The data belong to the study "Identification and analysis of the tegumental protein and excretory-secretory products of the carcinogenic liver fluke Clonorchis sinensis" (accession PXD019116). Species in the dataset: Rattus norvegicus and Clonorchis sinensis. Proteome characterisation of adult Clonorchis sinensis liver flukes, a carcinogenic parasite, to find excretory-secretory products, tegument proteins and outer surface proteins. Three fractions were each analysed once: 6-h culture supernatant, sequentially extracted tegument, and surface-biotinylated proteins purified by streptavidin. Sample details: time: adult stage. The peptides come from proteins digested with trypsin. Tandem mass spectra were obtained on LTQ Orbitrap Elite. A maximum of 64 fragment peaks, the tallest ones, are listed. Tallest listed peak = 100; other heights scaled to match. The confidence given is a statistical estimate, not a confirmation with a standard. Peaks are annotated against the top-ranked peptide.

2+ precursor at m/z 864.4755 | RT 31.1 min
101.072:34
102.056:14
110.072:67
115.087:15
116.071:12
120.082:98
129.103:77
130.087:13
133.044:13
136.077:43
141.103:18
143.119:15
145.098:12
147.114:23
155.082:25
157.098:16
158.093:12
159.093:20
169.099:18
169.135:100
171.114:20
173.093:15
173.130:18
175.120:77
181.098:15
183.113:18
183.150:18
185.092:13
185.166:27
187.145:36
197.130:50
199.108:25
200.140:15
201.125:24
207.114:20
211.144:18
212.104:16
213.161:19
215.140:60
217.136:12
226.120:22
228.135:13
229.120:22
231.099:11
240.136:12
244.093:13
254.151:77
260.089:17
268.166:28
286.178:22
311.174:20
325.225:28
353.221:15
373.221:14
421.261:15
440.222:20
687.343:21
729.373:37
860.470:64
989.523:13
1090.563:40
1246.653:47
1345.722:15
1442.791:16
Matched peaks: imm E (102.056), imm F (120.082), a2 (145.098), b2-H2O (155.082), y1-NH3 (158.093), b2 (173.093), y1 (175.120), PVG internal (254.151), b3-H2O (268.166), b3 (286.178), PVN internal (311.174), PVGV internal (353.221), y3 (421.261), y7 (860.470), y8 (989.523), y9 (1090.563), y11 (1246.653), y12 (1345.722), y13 (1442.791)
Shortlist:
  ATLPVGVTEPVNEFVR | 0.99
Formula: C78H126N20O24 | Share of listed intensity explained: 35% | Cleavages seen: 9 of 15 | Cleavage: one end was not made by the enzyme | Order not shown by the fragments: A1-T2, G6-V7, P10-E13, F14-V15